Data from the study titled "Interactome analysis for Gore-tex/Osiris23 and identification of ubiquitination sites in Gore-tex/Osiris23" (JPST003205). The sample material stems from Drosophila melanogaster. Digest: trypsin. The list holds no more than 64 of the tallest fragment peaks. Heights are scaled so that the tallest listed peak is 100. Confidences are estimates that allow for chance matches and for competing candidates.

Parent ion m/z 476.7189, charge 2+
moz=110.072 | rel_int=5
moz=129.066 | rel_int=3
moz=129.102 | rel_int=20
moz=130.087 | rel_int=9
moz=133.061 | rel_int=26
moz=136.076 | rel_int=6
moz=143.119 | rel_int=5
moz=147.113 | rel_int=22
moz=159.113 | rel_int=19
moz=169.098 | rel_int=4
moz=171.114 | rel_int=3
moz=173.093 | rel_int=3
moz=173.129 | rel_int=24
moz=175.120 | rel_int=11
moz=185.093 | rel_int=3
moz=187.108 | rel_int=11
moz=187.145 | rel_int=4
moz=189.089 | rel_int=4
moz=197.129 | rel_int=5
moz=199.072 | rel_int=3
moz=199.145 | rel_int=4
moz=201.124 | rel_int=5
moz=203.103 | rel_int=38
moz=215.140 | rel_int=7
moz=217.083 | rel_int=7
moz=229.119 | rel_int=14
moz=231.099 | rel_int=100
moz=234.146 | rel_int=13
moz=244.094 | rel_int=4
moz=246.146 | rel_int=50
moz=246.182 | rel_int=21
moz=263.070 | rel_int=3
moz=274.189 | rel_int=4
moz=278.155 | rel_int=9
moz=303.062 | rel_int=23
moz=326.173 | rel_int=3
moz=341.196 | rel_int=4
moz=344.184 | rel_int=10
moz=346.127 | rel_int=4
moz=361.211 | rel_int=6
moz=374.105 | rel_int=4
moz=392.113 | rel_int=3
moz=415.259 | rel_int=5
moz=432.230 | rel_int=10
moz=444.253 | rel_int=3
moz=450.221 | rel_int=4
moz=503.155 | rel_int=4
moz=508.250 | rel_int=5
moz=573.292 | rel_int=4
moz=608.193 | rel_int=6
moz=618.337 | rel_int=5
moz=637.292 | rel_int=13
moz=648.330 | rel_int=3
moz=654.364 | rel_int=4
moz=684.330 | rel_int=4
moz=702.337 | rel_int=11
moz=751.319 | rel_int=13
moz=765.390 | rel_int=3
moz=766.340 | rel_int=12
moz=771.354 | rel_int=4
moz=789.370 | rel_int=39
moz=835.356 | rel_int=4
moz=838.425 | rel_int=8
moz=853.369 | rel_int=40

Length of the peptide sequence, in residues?
The peptide has 8 residues.

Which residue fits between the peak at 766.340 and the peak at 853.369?
The step is 87.029; serine (S) has residue mass 87.032 and matches it.

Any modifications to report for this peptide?
Yes, this peptide carries oxidation on M5.

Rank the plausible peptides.
VSEEM(+15.99)DVK (0.99)

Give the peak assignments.
y1 147.113 | y2 246.182 | y3 361.211 | y4 508.250 | y5 637.292 | y6 766.340 | y7 853.369 | b2 187.108 | y1-H2O 129.102 | y1-NH3 130.087 | y3-NH3 344.184 | y4-CH4SO 444.253 | y5-CH4SO 573.292 | y6-CH4SO 702.337 | y7-CH4SO 789.370 | y7-H2O 835.356 | b2-H2O 169.098 | a2 159.113 | internal-SEE 346.127 | internal-EM(+15.99)D-H2O 374.105 | internal-EM(+15.99)D 392.113

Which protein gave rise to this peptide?
ATP-dependent RNA helicase DHX15 homolog (Dhx15, Q7K3M5), residues 138 to 145.

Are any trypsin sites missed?
There are none.

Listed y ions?
y1, y2, y3, y4, y5, y6 and y7.

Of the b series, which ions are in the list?
b2.